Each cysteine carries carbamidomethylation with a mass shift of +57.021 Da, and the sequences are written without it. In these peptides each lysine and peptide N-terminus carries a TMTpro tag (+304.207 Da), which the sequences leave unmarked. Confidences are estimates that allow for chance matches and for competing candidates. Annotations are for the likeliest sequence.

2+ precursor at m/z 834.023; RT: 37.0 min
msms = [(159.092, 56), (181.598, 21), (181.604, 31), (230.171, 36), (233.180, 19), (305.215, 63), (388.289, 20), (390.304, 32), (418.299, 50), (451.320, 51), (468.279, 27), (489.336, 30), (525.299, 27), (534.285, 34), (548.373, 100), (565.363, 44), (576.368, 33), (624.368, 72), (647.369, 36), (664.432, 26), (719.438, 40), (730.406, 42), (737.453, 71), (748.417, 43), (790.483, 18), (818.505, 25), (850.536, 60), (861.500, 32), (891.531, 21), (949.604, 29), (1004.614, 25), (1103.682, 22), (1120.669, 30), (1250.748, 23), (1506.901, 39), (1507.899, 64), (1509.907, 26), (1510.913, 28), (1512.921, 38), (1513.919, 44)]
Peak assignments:
  305.22 tag ion
  390.30 a1
  418.30 b1
  451.32 y1
  489.34 b2
  548.37 a3
  565.36 y2
  576.37 b3
  664.43 y3
Top candidate: IASVNTLVNK, probability 0.99
PTMs: only the fixed ones | Elemental formula: C62[13C]14H133N15[15N]4O21 | Calculated monoisotopic mass: 1666.0275 Da | Share of listed intensity explained: 28% | Bond coverage: 6 of 9 | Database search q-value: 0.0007 | Measured neutral mass: 1666.031 Da | Cleavage: one end was not made by the enzyme

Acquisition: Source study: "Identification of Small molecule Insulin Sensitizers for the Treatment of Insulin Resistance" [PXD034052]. Derived from Mus musculus. Digestion of the proteins employed trypsin. Instrument: Orbitrap Eclipse; fragmentation: HCD.